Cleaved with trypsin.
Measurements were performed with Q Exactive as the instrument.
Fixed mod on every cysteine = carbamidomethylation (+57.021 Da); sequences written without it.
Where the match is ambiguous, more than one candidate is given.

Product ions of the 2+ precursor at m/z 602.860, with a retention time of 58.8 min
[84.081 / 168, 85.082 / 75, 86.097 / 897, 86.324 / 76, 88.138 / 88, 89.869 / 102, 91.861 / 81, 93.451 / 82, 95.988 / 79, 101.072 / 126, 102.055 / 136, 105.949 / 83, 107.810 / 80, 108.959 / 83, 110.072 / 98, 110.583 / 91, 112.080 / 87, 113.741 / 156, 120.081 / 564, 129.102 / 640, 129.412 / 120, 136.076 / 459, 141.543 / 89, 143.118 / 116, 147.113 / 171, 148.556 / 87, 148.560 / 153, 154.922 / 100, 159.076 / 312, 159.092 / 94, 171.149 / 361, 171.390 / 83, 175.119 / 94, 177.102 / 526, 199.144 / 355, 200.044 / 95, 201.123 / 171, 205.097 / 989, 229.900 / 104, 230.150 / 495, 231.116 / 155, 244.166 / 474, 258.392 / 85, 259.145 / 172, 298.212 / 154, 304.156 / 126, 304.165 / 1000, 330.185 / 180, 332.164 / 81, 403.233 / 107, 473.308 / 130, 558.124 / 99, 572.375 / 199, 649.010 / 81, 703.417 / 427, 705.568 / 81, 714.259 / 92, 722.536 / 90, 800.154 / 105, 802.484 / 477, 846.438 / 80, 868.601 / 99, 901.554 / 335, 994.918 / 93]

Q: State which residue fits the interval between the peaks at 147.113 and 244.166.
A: It works out to 97.053, which fits proline (P) (residue mass 97.053).

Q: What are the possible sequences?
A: GFVVVMVTKPK, probability 99%

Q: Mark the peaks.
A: 84.081 imm K-NH3; 120.081 imm F; 129.102 y1-H2O; 147.113 y1; 177.102 a2; 205.097 b2; 244.166 y2; 298.212 internal VVV; 304.165 b3; 330.185 internal VVM; 332.164 internal MVT; 403.233 b4; 473.308 y4; 572.375 y5; 703.417 y6; 802.484 y7; 901.554 y8

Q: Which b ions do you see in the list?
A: b2, b3 and b4.

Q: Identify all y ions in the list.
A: y1, y2, y4, y5, y6, y7 and y8.